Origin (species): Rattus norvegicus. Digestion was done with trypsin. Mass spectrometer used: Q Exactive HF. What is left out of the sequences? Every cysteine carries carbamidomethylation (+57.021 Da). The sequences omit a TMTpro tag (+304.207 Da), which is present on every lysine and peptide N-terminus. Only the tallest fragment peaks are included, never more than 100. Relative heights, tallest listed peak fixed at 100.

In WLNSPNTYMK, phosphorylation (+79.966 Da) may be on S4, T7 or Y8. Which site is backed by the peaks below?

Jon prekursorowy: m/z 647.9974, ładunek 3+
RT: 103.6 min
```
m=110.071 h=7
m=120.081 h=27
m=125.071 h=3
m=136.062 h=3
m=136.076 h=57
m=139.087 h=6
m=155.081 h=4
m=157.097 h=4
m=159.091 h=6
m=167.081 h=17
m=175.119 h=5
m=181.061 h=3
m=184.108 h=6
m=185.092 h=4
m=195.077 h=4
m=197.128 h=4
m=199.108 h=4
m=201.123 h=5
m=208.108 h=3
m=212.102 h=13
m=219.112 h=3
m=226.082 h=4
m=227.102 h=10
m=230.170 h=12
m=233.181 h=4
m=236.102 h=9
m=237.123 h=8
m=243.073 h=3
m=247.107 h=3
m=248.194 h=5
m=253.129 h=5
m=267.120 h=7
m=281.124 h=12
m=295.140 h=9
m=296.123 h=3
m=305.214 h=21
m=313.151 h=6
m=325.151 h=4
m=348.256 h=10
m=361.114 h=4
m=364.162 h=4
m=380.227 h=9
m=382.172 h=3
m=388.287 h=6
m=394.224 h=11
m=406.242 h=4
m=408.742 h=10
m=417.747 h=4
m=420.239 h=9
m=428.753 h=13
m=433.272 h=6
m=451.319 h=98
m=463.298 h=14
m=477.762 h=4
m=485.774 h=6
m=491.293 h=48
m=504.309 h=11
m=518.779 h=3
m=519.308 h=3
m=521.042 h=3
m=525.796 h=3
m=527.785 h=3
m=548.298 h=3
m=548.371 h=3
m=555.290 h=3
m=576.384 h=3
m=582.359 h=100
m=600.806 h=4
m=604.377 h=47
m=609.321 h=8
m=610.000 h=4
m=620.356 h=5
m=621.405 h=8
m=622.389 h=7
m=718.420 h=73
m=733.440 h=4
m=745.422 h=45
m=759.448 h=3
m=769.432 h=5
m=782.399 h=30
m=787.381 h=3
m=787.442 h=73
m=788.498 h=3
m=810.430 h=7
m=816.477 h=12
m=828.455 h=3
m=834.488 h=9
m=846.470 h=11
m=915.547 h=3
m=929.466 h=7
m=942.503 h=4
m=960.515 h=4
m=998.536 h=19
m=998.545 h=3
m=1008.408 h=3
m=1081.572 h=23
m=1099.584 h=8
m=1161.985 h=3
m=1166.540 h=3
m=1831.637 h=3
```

site: S4 | peptide: WLNS[Phospho]PNTYMK. S4 fits y4 at 846.470 and y5 at 960.515; the alternative, T7, fails to. Localization to S4 is in line with y3 at 745.422, y4 at 846.470 and y5 at 960.515; localization to Y8 is not.

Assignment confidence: very high, 99%
Marked peaks: 136.076 immonium Y, 159.091 immonium W, 184.108 int. PN-CO, 212.102 int. PN, 295.140 int. PNT-H2O, 305.214 intact tag, 313.151 int. PNT, 451.319 y1, 463.298 a1, 491.293 b1, 576.384 a2, 582.359 y2, 604.377 b2, 718.420 b3, 745.422 y3, 787.442 b4-H3PO4, 828.455 y4-H2O, 846.470 y4, 942.503 y5-H2O, 960.515 y5, 998.536 b6-H3PO4, 1099.584 b7-H3PO4